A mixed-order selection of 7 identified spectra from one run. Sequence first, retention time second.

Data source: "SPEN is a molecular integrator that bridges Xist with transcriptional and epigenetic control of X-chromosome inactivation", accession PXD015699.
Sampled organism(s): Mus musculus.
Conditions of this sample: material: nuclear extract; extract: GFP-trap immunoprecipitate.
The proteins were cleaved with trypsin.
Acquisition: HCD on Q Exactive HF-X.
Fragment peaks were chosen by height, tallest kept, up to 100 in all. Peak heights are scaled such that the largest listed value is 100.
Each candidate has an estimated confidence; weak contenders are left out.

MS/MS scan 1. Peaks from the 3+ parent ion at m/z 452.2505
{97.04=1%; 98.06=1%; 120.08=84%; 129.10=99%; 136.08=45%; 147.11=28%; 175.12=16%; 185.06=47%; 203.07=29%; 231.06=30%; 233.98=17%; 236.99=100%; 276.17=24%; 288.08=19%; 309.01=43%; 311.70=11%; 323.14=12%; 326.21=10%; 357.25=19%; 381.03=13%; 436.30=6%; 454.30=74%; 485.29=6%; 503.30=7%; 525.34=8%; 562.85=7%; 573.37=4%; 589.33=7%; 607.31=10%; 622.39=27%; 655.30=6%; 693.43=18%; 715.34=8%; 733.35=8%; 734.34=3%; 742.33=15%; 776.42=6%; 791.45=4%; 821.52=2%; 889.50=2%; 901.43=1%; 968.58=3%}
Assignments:
mz,ion
120.08,immonium F
129.10,y_1-H2O+
147.11,y_1+
203.07,a_2+
231.06,b_2+
276.17,int FK
288.08,b_3+
311.70,y_6++
357.25,y_3+
454.30,y_4+
525.34,y_5+
562.85,y_11++
622.39,y_6+
693.43,y_7+
715.34,b_7-H2O+
733.35,b_7+
821.52,y_8+
901.43,b_9+
Peptide call: DDGVFKAPAPPLK [very strong, 99%]
Recorded at 52.3 min

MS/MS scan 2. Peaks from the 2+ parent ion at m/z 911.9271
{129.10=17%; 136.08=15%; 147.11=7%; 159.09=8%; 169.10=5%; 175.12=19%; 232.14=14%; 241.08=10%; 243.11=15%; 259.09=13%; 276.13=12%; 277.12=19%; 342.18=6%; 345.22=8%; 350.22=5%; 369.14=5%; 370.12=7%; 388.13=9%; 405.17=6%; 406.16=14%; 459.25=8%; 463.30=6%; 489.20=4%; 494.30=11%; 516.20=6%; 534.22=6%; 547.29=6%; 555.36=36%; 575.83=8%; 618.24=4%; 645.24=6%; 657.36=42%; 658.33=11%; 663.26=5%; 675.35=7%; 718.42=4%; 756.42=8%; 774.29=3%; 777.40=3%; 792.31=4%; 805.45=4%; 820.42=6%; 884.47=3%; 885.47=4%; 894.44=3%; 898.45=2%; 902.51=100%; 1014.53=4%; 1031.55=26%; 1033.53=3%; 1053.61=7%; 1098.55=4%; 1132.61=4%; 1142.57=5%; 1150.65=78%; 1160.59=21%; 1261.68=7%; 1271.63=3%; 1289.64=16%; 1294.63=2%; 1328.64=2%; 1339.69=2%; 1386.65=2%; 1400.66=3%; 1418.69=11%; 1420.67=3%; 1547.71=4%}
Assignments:
mz,ion
136.08,immonium Y
175.12,y_1+
232.14,y_2+
241.08,int EE-H2O
259.09,int EE
276.13,b_3+
277.12,int FE
345.22,y_3+
370.12,int EEE-H2O
388.13,int EEE
405.17,b_4+
406.16,int FEE
516.20,b_5-H2O+
534.22,b_5+
555.36,y_5+
645.24,b_6-H2O+
663.26,b_6+
718.42,y_6+
774.29,b_7-H2O+
792.31,b_7+
805.45,y_7+
885.47,y_8-NH3+
902.51,y_8+
1014.53,y_9-NH3+
1031.55,y_9+
1142.57,y_10-H2O+
1160.59,y_10+
1271.63,y_11-H2O+
1289.64,y_11+
1400.66,y_12-H2O+
1418.69,y_12+
1547.71,y_13+
Peptide call: GAFEEEEEPSYPILGR [very strong, 99%]
Recorded at 67.0 min

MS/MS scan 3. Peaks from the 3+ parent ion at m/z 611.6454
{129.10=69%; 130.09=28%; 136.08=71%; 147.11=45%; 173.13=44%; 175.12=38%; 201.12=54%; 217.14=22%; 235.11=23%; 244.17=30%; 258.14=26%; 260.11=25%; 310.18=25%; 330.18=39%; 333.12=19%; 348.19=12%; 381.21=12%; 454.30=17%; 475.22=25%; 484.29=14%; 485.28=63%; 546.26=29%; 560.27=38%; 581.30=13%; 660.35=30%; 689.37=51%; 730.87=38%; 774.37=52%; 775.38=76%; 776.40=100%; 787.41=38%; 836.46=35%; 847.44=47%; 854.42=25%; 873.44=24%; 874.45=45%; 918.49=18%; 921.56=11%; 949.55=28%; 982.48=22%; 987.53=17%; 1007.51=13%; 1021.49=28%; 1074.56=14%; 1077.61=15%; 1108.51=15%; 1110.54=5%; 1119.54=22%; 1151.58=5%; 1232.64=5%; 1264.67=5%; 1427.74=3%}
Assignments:
mz,ion
129.10,y_1-H2O+
130.09,y_1-NH3+
136.08,immonium Y
147.11,y_1+
260.11,b_3+
310.18,y_2+
348.19,int LAY
381.21,y_3+
560.27,y_10++
730.87,y_13++
787.41,y_14++
854.42,y_8+
982.48,y_9+
1119.54,y_10+
1232.64,y_11+
Peptide call: AGMLDILHQSGSELAYK [very strong, 99%]
Recorded at 68.5 min

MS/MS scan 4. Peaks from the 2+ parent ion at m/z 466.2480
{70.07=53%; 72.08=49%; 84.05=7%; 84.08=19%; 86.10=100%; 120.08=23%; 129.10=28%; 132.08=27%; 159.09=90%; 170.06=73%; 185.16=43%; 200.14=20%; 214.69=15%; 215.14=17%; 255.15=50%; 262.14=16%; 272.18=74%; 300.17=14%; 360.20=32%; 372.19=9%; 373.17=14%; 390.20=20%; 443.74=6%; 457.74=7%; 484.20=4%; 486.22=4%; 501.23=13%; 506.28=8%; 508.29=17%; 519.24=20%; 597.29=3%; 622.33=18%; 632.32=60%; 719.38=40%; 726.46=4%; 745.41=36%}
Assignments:
mz,ion
84.05,immonium E-H2O
84.08,immonium K-NH3
86.10,immonium L/I
129.10,y_1-H2O+
159.09,immonium W
262.14,y_2+
272.18,a_2+
300.17,b_2+
372.19,y_3-H2O+
373.17,y_3-NH3+
390.20,y_3+
457.74,p-NH3++
486.22,int LEQD
501.23,y_4-H2O+
519.24,y_4+
632.32,y_5+
745.41,y_6+
Peptide call: WLLEQDK [very strong, 99%]
Recorded at 48.9 min

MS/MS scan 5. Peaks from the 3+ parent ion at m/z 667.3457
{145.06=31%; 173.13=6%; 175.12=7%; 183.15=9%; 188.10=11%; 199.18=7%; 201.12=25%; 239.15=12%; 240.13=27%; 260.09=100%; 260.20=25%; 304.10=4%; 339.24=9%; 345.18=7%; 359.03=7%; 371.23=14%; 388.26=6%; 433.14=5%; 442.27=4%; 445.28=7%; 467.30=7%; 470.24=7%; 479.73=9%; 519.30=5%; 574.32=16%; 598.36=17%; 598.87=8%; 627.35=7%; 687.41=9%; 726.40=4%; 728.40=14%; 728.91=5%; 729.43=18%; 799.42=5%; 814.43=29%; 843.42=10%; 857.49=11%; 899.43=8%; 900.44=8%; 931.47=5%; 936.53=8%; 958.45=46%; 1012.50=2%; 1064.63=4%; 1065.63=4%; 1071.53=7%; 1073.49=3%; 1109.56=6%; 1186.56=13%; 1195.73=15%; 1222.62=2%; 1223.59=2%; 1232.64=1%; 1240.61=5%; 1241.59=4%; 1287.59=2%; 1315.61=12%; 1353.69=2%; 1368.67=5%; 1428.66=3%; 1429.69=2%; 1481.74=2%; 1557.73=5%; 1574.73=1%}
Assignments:
mz,ion
145.06,b_2+
260.09,b_3+
260.20,y_2+
304.10,int GDM
339.24,int PLK
371.23,y_3-NH3+
388.26,y_3+
433.14,int GDME
467.30,int PLKGA
470.24,int PLMQ
519.30,y_4+
598.36,y_11++
728.40,y_13++
729.43,y_6+
814.43,y_15++
857.49,y_8+
1195.73,y_11+
1481.74,b_15+
Peptide call: SGDLGDMEPLKGAPLMQKI [very strong, 99%]
Recorded at 70.3 min

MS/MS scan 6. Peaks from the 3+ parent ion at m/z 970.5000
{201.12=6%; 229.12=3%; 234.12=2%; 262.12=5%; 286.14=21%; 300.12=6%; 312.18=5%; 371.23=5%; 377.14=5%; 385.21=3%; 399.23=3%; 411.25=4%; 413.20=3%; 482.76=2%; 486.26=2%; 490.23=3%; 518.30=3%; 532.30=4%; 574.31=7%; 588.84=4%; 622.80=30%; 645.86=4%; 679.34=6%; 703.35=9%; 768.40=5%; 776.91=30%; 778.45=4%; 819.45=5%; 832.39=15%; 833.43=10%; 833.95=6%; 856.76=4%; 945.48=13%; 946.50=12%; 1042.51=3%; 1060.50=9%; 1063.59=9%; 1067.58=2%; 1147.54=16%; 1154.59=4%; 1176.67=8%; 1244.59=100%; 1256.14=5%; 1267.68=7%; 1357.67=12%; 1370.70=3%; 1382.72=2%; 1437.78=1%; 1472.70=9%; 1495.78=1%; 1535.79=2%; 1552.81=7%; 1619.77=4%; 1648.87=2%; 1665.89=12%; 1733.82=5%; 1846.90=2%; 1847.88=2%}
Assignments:
mz,ion
201.12,int IS
229.12,int LD
234.12,int NF-CO
262.12,int NF
286.14,b_3+
300.12,int PSD
312.18,y_2+
371.23,a_4+
377.14,int NFD
399.23,b_4+
411.25,y_3+
413.20,int DLPS
482.76,b_9++
486.26,b_5+
490.23,int INFD
532.30,b_10++
574.31,y_4+
588.84,b_11++
622.80,y_10++
645.86,b_12++
679.34,y_11++
703.35,y_5+
768.40,b_14-NH3++
776.91,b_14++
832.39,y_6+
945.48,y_7+
1060.50,y_8+
1063.59,b_10+
1147.54,y_9+
1176.67,b_11+
1244.59,y_10+
1256.14,y_21++
1357.67,y_11+
1437.78,b_13+
1472.70,y_12+
1535.79,b_14-NH3+
1552.81,b_14+
1619.77,y_13+
1648.87,b_15-NH3+
1665.89,b_15+
1733.82,y_14+
1846.90,y_15+
Peptide call: GLDISNVKHVINFDLPSDIEEYVHR [very strong, 99%]
Recorded at 81.0 min

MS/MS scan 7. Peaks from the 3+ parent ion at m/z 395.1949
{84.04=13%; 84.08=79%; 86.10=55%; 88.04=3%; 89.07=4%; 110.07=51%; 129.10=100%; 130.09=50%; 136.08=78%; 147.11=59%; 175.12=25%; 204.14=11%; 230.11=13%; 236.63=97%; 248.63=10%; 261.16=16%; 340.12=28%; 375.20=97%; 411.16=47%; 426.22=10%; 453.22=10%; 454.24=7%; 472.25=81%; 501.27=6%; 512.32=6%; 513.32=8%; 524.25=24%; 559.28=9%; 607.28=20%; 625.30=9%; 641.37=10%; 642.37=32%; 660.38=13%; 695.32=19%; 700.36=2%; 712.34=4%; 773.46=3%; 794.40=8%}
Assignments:
mz,ion
84.08,immonium K-NH3
86.10,immonium L/I
88.04,immonium D
110.07,immonium H
129.10,y_1-H2O+
130.09,y_1-NH3+
147.11,y_1+
204.14,y_2+
236.63,y_6++
261.16,y_3+
340.12,b_3+
375.20,y_5+
411.16,b_4+
472.25,y_6+
524.25,b_5+
559.28,y_7+
607.28,b_6-H2O+
625.30,b_6+
Peptide call: SDHALTSPGGGGK [very strong, 99%]
Recorded at 19.0 min